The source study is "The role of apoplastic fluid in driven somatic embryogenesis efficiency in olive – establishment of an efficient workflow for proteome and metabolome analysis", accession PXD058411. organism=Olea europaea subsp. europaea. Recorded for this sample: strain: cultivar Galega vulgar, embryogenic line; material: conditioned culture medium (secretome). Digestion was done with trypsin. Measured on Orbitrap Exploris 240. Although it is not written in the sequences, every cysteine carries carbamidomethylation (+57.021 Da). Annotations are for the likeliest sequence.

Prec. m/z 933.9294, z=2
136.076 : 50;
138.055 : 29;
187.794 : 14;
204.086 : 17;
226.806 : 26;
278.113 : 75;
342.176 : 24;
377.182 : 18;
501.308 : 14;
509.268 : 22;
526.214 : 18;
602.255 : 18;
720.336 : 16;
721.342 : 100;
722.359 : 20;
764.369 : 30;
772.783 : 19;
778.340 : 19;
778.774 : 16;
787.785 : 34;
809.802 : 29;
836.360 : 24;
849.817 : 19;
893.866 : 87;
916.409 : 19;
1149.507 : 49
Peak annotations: {"y4": 509.268, "y10": 1149.507, "b2": 278.113, "b3": 377.182, "b5-NH3": 602.255, "b8-H2O": 916.409, "int. NVQ": 342.176, "int. PDPDT": 526.214, "Y immonium": 136.076}
Peptide candidates:
1. YNVQNVTDPDPDTFNK | 90%
Molecular formula: C81H119N21O30
Calculated monoisotopic mass: 1865.8432 Da
Mass error: +0.6 ppm
Intensity explained: 36%
Backbone bonds with an ion: 4 of 15
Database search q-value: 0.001
Neutral mass: 1865.844 Da
Cleavage: one end was not made by the enzyme